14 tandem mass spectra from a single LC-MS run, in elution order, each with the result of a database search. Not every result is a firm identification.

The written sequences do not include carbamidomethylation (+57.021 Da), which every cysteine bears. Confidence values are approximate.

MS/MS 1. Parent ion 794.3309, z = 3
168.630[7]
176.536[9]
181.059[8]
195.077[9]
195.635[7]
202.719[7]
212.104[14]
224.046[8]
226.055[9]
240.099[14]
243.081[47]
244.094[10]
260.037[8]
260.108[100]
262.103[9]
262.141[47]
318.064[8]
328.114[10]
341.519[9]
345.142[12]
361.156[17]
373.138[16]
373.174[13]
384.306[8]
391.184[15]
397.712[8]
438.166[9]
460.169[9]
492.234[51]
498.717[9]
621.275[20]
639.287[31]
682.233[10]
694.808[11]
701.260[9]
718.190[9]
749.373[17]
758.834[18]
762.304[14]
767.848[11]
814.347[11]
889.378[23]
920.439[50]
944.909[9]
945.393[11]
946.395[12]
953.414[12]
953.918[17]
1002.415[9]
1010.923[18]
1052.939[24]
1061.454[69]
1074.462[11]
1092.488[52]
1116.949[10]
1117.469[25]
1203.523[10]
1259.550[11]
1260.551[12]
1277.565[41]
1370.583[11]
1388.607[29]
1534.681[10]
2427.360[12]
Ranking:
* MQTDQDEQQGQGDGNKETEDK 0.99
Fragment assignments:
243.081 → b2-NH3
244.094 → DQ internal
260.108 → b2
262.141 → y2
345.142 → QTD internal
361.156 → b3
373.138 → QDE internal
373.174 → y3-H2O
391.184 → y3
460.169 → TDQD internal
492.234 → y4
621.275 → y5
639.287 → y12^2
694.808 → y13-NH3^2
701.260 → b6-H2O
749.373 → y6
758.834 → y14-NH3^2
889.378 → y16^2
920.439 → y8
944.909 → y17-NH3^2
945.393 → b17^2
953.414 → y17^2
953.918 → y17^2 isotope
1002.415 → y18-NH3^2
1010.923 → y18^2
1052.939 → y19-NH3^2
1061.454 → y19^2
1092.488 → y10
1203.523 → y11-NH3
1259.550 → y12-H2O
1260.551 → y12-NH3
1277.565 → y12
1388.607 → y13-NH3

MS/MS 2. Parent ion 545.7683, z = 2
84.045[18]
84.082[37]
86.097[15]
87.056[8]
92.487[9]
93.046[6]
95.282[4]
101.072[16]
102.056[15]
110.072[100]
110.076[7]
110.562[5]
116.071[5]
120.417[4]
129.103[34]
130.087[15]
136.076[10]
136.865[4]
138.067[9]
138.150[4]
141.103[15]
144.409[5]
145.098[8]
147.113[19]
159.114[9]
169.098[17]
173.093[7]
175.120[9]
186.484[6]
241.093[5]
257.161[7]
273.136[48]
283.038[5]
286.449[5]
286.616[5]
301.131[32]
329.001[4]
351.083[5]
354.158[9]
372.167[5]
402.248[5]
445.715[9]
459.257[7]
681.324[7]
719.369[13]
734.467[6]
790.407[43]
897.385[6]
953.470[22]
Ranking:
* HYASTEVAGR 0.99
Fragment assignments:
84.045 → Imm-E-H2O
102.056 → Imm-E
110.072 → Imm-H
136.076 → Imm-Y
175.120 → y1
273.136 → a2
301.131 → b2
354.158 → b3-H2O
372.167 → b3
402.248 → y4
719.369 → y7
790.407 → y8
953.470 → y9

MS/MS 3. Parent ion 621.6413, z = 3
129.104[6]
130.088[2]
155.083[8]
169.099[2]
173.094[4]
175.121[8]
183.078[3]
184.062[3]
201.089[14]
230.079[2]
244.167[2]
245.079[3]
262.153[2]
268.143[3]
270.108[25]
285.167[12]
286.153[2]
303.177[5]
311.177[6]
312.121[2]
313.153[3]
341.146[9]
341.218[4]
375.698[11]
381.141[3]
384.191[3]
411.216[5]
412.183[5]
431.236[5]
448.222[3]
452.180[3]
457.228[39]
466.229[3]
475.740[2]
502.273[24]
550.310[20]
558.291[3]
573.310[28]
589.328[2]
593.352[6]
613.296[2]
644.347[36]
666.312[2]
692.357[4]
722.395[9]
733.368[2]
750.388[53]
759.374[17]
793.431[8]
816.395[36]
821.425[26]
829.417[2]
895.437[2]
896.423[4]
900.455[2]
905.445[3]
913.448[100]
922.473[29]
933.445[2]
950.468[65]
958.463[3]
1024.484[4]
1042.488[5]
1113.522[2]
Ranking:
* RQPPAAEAEPGDAAAQQR 0.99
Fragment assignments:
155.083 → PG internal
169.099 → PA internal
175.121 → y1
268.143 → b2-NH3
270.108 → PGD internal
285.167 → b2
286.153 → y2-NH3
303.177 → y2
311.177 → b6^2
341.146 → PGDA internal
375.698 → b7^2
411.216 → b8^2
412.183 → PGDAA internal
431.236 → y3
448.222 → y9-H2O^2
457.228 → y9^2
466.229 → PPAAE internal
475.740 → b9^2
502.273 → y4
550.310 → b5
573.310 → y5
644.347 → y6
722.395 → a7
733.368 → b7-NH3
750.388 → b7
759.374 → y7
793.431 → a8
816.395 → y8
821.425 → b8
895.437 → y9-H2O
896.423 → y9-NH3
913.448 → y9
922.473 → a9
933.445 → b9-NH3
950.468 → b9
1024.484 → y10-H2O
1042.488 → y10
1113.522 → y11

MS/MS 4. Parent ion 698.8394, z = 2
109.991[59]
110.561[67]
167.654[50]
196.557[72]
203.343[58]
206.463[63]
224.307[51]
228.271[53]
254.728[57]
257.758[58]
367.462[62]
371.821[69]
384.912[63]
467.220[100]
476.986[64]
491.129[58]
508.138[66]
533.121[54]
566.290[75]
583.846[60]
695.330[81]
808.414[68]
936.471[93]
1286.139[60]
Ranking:
* NSGTTQLEVYER 0.90
Fragment assignments:
467.220 → y3
566.290 → y4
695.330 → y5
808.414 → y6
936.471 → y7

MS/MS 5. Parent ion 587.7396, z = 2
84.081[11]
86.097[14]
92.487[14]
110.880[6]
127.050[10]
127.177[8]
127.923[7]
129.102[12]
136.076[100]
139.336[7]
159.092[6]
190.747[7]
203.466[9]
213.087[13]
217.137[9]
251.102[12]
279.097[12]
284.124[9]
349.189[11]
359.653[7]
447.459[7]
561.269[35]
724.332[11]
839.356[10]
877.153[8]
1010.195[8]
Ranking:
* GDYDYPDMAK 0.90
Fragment assignments:
84.081 → Imm-K-NH3
129.102 → y1-H2O
136.076 → Imm-Y
213.087 → PD internal
251.102 → DY-CO internal
279.097 → DY internal
349.189 → y3
561.269 → y5
724.332 → y6
839.356 → y7

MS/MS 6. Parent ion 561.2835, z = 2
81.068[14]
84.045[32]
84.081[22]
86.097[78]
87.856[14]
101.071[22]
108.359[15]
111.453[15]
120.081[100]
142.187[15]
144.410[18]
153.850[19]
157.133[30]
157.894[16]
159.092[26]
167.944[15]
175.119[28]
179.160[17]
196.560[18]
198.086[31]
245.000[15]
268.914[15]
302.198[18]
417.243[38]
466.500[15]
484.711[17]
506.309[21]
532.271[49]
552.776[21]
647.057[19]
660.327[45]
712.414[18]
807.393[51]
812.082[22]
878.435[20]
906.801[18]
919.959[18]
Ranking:
* QSVFQDIER 0.99
Fragment assignments:
84.045 → Imm-E-H2O
86.097 → Imm-L/I
101.071 → a1
120.081 → Imm-F
175.119 → y1
198.086 → b2-H2O
417.243 → y3
532.271 → y4
552.776 → p-NH3^2
660.327 → y5
807.393 → y6

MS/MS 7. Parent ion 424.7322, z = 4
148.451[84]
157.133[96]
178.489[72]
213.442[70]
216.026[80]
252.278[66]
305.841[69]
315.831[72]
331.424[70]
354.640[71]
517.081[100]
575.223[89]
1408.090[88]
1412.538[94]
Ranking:
* NMNNTHSNILRLLR 0.60
* something else 0.40
Fragment assignments:
575.223 → b5

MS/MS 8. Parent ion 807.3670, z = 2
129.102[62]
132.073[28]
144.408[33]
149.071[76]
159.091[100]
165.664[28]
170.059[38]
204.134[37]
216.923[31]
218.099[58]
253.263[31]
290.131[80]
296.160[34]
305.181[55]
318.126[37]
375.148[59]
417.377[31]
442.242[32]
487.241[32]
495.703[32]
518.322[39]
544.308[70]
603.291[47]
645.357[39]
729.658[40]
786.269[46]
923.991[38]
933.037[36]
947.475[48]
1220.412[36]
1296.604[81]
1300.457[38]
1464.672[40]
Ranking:
* WMGYEENLNTATGK 0.90
Fragment assignments:
129.102 → y1-H2O
159.091 → Imm-W
204.134 → y2
290.131 → a2
305.181 → y3
318.126 → b2
375.148 → b3
947.475 → y9
1296.604 → y12

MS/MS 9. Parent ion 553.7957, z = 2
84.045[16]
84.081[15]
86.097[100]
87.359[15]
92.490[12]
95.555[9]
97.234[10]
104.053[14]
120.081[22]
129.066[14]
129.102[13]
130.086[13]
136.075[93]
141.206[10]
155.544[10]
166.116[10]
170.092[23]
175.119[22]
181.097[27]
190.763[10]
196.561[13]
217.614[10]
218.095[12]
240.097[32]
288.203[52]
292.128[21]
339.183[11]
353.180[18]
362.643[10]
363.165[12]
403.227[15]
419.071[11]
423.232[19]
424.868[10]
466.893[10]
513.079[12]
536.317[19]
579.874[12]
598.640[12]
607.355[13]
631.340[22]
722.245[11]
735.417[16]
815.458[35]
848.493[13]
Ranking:
* YQAILDDLR 0.99
Fragment assignments:
84.045 → Imm-Q-NH3
86.097 → Imm-L/I
136.075 → Imm-Y
175.119 → y1
288.203 → y2
292.128 → b2
363.165 → b3
403.227 → y3
631.340 → y5
815.458 → y7

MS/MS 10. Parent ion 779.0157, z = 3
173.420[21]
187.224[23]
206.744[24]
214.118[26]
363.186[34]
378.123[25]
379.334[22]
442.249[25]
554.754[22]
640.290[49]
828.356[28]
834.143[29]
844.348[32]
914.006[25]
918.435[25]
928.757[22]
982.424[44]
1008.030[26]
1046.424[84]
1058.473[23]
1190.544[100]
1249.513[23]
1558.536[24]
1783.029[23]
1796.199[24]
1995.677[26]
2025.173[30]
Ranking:
* YVIHEFEGTGGVAM[Oxidation]GMYNTDK 0.55
* YVIHEFEGTGGVAMGM[Oxidation]YNTDK 0.35
Same sequence; the site is what is uncertain.
Fragment assignments for the first candidate:
214.118 → GGV internal
363.186 → y3
640.290 → y5
828.356 → y7
918.435 → b7
982.424 → y9-CH4SO
1046.424 → y9
1190.544 → b11

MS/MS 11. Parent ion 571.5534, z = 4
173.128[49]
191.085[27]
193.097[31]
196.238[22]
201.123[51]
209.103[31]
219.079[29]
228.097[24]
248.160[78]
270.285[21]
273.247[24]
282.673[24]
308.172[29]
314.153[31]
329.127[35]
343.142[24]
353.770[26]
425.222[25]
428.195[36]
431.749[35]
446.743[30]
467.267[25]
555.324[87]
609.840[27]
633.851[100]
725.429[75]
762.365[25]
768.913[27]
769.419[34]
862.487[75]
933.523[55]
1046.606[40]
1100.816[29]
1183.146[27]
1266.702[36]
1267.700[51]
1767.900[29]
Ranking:
* ISMAGVTSGNVGYLAHGIHAVTK 0.90
Fragment assignments:
173.128 → a2
191.085 → SM-CO internal
201.123 → b2
209.103 → AH internal
219.079 → SM internal
248.160 → y2
308.172 → HGI internal
314.153 → b3-H2O
431.749 → y8^2
467.267 → y9^2
555.324 → y5
633.851 → y12^2
725.429 → y7
768.913 → y15^2
769.419 → y15^2 isotope
862.487 → y8
933.523 → y9
1046.606 → y10
1266.702 → y12
1267.700 → y12 isotope

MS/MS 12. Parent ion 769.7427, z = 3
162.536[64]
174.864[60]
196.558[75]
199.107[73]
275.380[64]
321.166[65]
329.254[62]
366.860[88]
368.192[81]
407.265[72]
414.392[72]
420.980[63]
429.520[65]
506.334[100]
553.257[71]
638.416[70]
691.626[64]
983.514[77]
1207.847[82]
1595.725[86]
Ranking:
* TPILLHDHNEFLNEQVFLK 0.60
* something else 0.40
Fragment assignments:
199.107 → b2
407.265 → y3
506.334 → y4

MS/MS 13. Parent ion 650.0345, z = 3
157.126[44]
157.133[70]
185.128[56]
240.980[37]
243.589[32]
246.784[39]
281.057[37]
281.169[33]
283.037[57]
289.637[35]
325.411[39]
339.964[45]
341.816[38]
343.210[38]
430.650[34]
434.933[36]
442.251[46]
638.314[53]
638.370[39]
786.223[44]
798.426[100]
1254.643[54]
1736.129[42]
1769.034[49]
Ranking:
* ALVPVTIEVEVPFELHR 0.60
* something else 0.40
Fragment assignments:
157.133 → a2
185.128 → b2
798.426 → y6
1254.643 → y10

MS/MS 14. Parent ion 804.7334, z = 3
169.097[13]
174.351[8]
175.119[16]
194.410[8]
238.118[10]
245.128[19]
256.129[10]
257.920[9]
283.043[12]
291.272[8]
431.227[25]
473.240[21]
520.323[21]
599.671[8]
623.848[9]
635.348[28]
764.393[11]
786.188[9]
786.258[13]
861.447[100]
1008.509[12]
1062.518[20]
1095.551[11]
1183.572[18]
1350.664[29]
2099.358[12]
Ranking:
* PFIDFQSNLPASSFPEDFVVR 0.99
Fragment assignments:
169.097 → PA internal
175.119 → y1
238.118 → PAS-H2O internal
245.128 → b2
256.129 → PAS internal
431.227 → y7^2
473.240 → b4
520.323 → y4
635.348 → y5
764.393 → y6
861.447 → y7
1008.509 → y8
1062.518 → b9
1095.551 → y9
1350.664 → y12

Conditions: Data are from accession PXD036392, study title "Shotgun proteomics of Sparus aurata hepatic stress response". Sample source (organism): Sparus aurata. Recorded for this sample: material: liver; trial: overcrowding; time: 54 days. Digestion: trypsin. The mass spectrometer used for acquisition was Q Exactive.